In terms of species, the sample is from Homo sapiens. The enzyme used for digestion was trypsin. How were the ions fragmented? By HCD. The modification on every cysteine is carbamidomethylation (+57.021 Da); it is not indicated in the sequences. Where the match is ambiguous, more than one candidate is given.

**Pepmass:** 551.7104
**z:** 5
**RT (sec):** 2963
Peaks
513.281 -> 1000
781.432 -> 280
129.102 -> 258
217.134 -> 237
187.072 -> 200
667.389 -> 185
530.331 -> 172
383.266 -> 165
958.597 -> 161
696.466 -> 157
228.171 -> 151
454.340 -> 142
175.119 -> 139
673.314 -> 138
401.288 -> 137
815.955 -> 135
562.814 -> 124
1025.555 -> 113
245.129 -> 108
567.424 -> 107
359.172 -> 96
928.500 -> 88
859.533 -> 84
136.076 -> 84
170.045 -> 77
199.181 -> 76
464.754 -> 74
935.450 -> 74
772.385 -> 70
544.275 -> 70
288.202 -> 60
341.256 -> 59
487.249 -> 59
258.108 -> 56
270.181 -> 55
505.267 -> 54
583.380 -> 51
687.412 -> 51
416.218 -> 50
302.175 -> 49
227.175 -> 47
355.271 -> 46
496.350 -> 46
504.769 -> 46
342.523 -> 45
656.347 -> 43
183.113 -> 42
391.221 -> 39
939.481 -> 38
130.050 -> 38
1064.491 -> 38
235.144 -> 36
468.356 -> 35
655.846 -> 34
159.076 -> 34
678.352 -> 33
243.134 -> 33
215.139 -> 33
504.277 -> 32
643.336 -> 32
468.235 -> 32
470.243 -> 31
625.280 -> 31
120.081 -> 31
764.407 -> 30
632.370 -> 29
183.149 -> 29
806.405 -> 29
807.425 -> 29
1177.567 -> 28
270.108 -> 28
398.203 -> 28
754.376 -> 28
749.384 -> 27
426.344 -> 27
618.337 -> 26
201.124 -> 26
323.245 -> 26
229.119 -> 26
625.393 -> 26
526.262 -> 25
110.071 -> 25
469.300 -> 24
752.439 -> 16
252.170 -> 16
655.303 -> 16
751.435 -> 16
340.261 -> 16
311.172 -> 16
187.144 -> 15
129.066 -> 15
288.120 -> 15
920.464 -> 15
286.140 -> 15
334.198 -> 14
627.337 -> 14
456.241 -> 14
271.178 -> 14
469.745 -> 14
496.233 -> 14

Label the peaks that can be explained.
[(175.119, "y1"), (288.202, "y2"), (401.288, "y3"), (530.331, "y4"), (667.389, "y5"), (334.198, "y5 2+"), (781.432, "y6"), (391.221, "y6 2+"), (928.500, "y7"), (464.754, "y7 2+"), (1025.555, "y8"), (513.281, "y8 2+"), (342.523, "y8 3+"), (562.814, "y9 2+"), (627.337, "y10 2+"), (655.846, "y11 2+"), (228.171, "b2"), (341.256, "b3"), (454.340, "b4"), (567.424, "b5"), (696.466, "b6"), (859.533, "b7"), (958.597, "b8"), (687.412, "b12 2+"), (751.435, "b14 2+"), (815.955, "b15 2+"), (271.178, "y2-NH3"), (764.407, "y6-NH3"), (456.241, "y7-NH3 2+"), (504.277, "y8-H2O 2+"), (504.769, "y8-NH3 2+"), (618.337, "y10-H2O 2+"), (323.245, "b3-H2O"), (426.344, "a4"), (129.066, "internal AG"), (159.076, "internal AS"), (187.072, "internal GE"), (199.181, "internal LI-CO"), (201.124, "internal EV-CO"), (215.139, "internal LE-CO"), (217.134, "internal PF-CO"), (227.175, "internal LI"), (229.119, "internal EV"), (243.134, "internal LE"), (245.129, "internal PF"), (258.108, "internal EAG"), (270.108, "internal ASE-H2O"), (286.140, "internal GEV"), (288.120, "internal ASE"), (340.261, "internal LIL"), (355.271, "internal KLI"), (359.172, "internal PFN"), (416.218, "internal KASE"), (468.356, "internal KLIL"), (469.300, "internal LILE"), (496.233, "internal PFNH"), (505.267, "internal LEYV"), (110.071, "imm H"), (120.081, "imm F"), (136.076, "imm Y"), (656.347, "y11 2+ 13C")]

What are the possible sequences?
VKLILEYVKASEAGEVPFNHEILR
Reliability: almost certain, 99%
Other candidates: none close

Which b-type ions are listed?
b2, b3, b4, b5, b6, b7, b8, b12, b14 and b15.

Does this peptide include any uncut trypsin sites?
2, located after K2 and K9.

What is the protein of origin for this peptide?
COP9 signalosome complex subunit 6 (COPS6, Q7L5N1), residues 235 to 258.

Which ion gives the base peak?
The ion at m/z 513.281 is y8 2+, corresponding to the last 8 residues (PFNHEILR), charge 2+.